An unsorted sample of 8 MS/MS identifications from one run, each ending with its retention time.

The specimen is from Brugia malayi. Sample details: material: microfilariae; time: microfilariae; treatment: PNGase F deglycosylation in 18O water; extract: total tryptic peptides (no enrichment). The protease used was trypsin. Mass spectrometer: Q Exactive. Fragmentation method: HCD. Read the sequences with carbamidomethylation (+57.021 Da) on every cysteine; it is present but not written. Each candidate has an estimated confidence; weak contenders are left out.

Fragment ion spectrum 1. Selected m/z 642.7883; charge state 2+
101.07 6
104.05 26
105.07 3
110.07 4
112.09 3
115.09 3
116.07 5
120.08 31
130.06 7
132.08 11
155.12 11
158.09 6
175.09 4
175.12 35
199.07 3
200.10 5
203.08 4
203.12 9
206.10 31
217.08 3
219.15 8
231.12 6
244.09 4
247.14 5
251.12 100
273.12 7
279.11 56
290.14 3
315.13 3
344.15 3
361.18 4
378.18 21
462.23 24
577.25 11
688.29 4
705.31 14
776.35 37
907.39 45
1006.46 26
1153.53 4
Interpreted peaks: 175.12 -> y1+; 290.14 -> y2+; 361.18 -> y3+; 462.23 -> y4+; 577.25 -> y5+; 705.31 -> y6+; 776.35 -> y7+; 907.39 -> y8+; 1006.46 -> y9+; 1153.53 -> y10+; 279.11 -> b2+; 378.18 -> b3+; 158.09 -> y1-NH3+; 273.12 -> y2-NH3+; 344.15 -> y3-NH3+; 688.29 -> y6-NH3+; 251.12 -> a2+; 175.09 -> internal-MA-CO; 199.07 -> internal-DT-H2O; 200.10 -> internal-AQ; 203.08 -> internal-MA; 203.12 -> internal-VM-CO; 217.08 -> internal-DT; 219.15 -> internal-FV-CO; 231.12 -> internal-VM; 244.09 -> internal-QD; 247.14 -> internal-FV; 315.13 -> internal-AQD; 101.07 -> Imm-Q; 104.05 -> Imm-M; 112.09 -> Imm-R-NH3; 120.08 -> Imm-F
Putative peptide: MFVMAQDTADR
Estimated confidence: 99%
RT (min): 49.4

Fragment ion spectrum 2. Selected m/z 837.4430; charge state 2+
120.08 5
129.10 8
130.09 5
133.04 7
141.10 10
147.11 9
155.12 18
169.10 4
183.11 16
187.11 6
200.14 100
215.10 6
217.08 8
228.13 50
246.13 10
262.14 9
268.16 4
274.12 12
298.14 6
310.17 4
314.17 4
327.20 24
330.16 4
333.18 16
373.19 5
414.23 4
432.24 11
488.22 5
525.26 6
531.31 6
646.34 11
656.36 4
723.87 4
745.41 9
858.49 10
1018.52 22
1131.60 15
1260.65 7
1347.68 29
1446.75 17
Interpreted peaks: 147.11 -> y1+; 262.14 -> y2+; 333.18 -> y3+; 432.24 -> y4+; 531.31 -> y5+; 646.34 -> y6+; 745.41 -> y7+; 858.49 -> y8+; 1018.52 -> y9+; 1131.60 -> y10+; 1260.65 -> y11+; 1347.68 -> y12+; 1446.75 -> y13+; 723.87 -> y13++; 228.13 -> b2+; 327.20 -> b3+; 414.23 -> b4+; 656.36 -> b6+; 129.10 -> y1-H2O+; 130.09 -> y1-NH3+; 310.17 -> b3-NH3+; 525.26 -> b5-H2O+; 200.14 -> a2+; 169.10 -> internal-VS-H2O; 187.11 -> internal-VS; 215.10 -> internal-VD; 217.08 -> internal-SE; 246.13 -> internal-LC-CO; 274.12 -> internal-LC; 314.17 -> internal-VDV; 330.16 -> internal-SEL; 373.19 -> internal-CLV; 488.22 -> internal-CLVD; 133.04 -> Imm-C(cam)
Putative peptide: NIVSELCLVDVVADK
Estimated confidence: 99%
RT (min): 122.9

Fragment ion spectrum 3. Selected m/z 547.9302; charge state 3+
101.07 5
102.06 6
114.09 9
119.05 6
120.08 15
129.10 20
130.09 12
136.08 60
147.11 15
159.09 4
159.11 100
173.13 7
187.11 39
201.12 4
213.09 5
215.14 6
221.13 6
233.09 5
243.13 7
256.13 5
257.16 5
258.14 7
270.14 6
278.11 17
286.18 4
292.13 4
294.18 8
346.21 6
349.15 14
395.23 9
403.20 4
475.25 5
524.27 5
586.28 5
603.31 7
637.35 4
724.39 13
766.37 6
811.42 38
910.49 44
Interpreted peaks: 147.11 -> y1+; 346.21 -> y3+; 475.25 -> y4+; 603.31 -> y5+; 766.37 -> y6+; 278.11 -> b2+; 349.15 -> b3+; 129.10 -> y1-H2O+; 130.09 -> y1-NH3+; 257.16 -> y2-H2O+; 258.14 -> y2-NH3+; 586.28 -> y5-NH3+; 101.07 -> Imm-Q; 102.06 -> Imm-E; 136.08 -> Imm-Y
Putative peptide: YNAVLEDAYQEAQK
Estimated confidence: 99%
Probably mixed in: SVVSSLETFK [z=2] - 187.11 -> b2+; 286.18 -> b3+; 294.18 -> y2+; 395.23 -> y3+; 524.27 -> y4+; 637.35 -> y5+; 724.39 -> y6+; 811.42 -> y7+; 910.49 -> y8+
RT (min): 66.4

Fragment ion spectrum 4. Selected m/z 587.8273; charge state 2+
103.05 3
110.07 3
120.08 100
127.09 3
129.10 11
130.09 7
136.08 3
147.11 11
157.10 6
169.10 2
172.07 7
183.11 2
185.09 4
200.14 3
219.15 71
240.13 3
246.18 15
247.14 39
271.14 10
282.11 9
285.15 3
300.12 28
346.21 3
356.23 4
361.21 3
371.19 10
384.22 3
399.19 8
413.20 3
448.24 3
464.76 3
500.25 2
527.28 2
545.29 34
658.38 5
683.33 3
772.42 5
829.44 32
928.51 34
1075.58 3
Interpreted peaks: 147.11 -> y1+; 246.18 -> y2+; 361.21 -> y3+; 448.24 -> y4+; 545.29 -> y5+; 658.38 -> y6+; 772.42 -> y7+; 829.44 -> y8+; 928.51 -> y9+; 464.76 -> y9++; 1075.58 -> y10+; 247.14 -> b2+; 346.21 -> b3+; 129.10 -> y1-H2O+; 130.09 -> y1-NH3+; 527.28 -> y5-H2O+; 500.25 -> b5-NH3+; 219.15 -> a2+; 157.10 -> internal-VG; 172.07 -> internal-GN; 185.09 -> internal-PS; 271.14 -> internal-VGN; 282.11 -> internal-PSD-H2O; 285.15 -> internal-GNL; 300.12 -> internal-PSD; 384.22 -> internal-VGNL; 399.19 -> internal-PSDV; 413.20 -> internal-LPSD; 120.08 -> Imm-F
Putative peptide: VFVGNLPSDVK
Estimated confidence: 99%
RT (min): 59.1

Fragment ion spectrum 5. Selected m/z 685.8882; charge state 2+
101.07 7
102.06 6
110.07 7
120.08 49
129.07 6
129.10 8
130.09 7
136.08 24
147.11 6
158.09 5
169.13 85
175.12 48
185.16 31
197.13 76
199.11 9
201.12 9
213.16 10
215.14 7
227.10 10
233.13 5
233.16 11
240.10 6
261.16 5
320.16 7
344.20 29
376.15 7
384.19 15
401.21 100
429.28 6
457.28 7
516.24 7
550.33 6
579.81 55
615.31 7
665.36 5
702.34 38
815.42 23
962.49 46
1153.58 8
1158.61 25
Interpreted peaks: 175.12 -> y1+; 401.21 -> y3+; 516.24 -> y4+; 615.31 -> y5+; 702.34 -> y6+; 815.42 -> y7+; 962.49 -> y8+; 1158.61 -> y10+; 579.81 -> y10++; 213.16 -> b2+; 158.09 -> y1-NH3+; 384.19 -> y3-NH3+; 185.16 -> a2+; 169.13 -> internal-PV-CO; 197.13 -> internal-PV; 199.11 -> internal-PE-CO; 201.12 -> internal-IS; 227.10 -> internal-PE; 233.16 -> internal-FI-CO; 261.16 -> internal-FI; 344.20 -> internal-PVF; 457.28 -> internal-IPVF; 102.06 -> Imm-E; 120.08 -> Imm-F
Putative peptide: VIPVFISVDPER
Estimated confidence: 99%
RT (min): 89.8

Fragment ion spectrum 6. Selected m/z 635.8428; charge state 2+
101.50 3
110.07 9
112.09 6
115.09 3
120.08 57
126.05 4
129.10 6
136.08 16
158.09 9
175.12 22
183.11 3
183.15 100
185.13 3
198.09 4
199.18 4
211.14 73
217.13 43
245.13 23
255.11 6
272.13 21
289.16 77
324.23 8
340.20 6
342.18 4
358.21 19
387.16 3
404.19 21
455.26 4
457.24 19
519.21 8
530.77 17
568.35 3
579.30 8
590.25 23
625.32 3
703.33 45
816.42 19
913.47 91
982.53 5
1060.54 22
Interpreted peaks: 175.12 -> y1+; 289.16 -> y2+; 404.19 -> y3+; 519.21 -> y4+; 590.25 -> y5+; 703.33 -> y6+; 816.42 -> y7+; 913.47 -> y8+; 457.24 -> y8++; 1060.54 -> y9+; 530.77 -> y9++; 579.30 -> y10++; 211.14 -> b2+; 358.21 -> b3+; 455.26 -> b4+; 568.35 -> b5+; 982.53 -> b9+; 158.09 -> y1-NH3+; 272.13 -> y2-NH3+; 387.16 -> y3-NH3+; 340.20 -> b3-H2O+; 183.15 -> a2+; 185.13 -> internal-IA; 217.13 -> internal-PF-CO; 245.13 -> internal-PF; 324.23 -> internal-PII; 342.18 -> internal-PFP; 625.32 -> internal-PIIADD; 112.09 -> Imm-R-NH3; 120.08 -> Imm-F
Putative peptide: LPFPIIADDNR
Estimated confidence: 99%
RT (min): 82.8

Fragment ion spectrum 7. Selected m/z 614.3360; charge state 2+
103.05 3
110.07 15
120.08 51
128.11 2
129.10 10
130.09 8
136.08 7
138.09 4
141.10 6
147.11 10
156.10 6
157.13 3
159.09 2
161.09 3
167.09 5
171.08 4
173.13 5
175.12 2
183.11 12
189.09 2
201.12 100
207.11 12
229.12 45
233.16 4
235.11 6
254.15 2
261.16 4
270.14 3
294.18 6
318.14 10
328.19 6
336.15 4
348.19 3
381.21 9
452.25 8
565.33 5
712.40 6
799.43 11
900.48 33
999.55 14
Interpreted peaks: 147.11 -> y1+; 294.18 -> y2+; 381.21 -> y3+; 452.25 -> y4+; 565.33 -> y5+; 712.40 -> y6+; 799.43 -> y7+; 900.48 -> y8+; 999.55 -> y9+; 229.12 -> b2+; 328.19 -> b3+; 129.10 -> y1-H2O+; 130.09 -> y1-NH3+; 348.19 -> y6-NH3++; 201.12 -> a2+; 161.09 -> internal-TS-CO; 171.08 -> internal-TS-H2O; 189.09 -> internal-TS; 207.11 -> internal-SF-CO; 233.16 -> internal-FI-CO; 235.11 -> internal-SF; 261.16 -> internal-FI; 318.14 -> internal-TSF-H2O; 336.15 -> internal-TSF; 120.08 -> Imm-F
Putative peptide: DLVTSFIASFK
Estimated confidence: 99%
RT (min): 147.9

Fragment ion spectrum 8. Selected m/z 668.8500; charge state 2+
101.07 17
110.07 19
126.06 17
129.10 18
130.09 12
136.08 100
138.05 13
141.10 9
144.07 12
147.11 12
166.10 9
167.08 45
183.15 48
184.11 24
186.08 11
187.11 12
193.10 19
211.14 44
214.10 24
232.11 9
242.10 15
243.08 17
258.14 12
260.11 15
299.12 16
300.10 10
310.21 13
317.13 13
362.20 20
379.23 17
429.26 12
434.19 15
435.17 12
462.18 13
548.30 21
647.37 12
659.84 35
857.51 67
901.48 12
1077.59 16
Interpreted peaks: 147.11 -> y1+; 362.20 -> y3+; 548.30 -> y5+; 647.37 -> y6+; 857.51 -> y8+; 429.26 -> y8++; 1077.59 -> y10+; 260.11 -> b2+; 317.13 -> b3+; 129.10 -> y1-H2O+; 130.09 -> y1-NH3+; 258.14 -> y2-NH3+; 242.10 -> b2-H2O+; 243.08 -> b2-NH3+; 299.12 -> b3-H2O+; 300.10 -> b3-NH3+; 462.18 -> b4-H2O+; 101.07 -> a1+; 232.11 -> a2+; 659.84 -> precursor-H2O++; 183.15 -> internal-PL-CO; 187.11 -> internal-VS; 211.14 -> internal-PL; 310.21 -> internal-PLV; 136.08 -> Imm-Y
Putative peptide: QMGYPLVSVSQK
Estimated confidence: 99%
RT (min): 59.7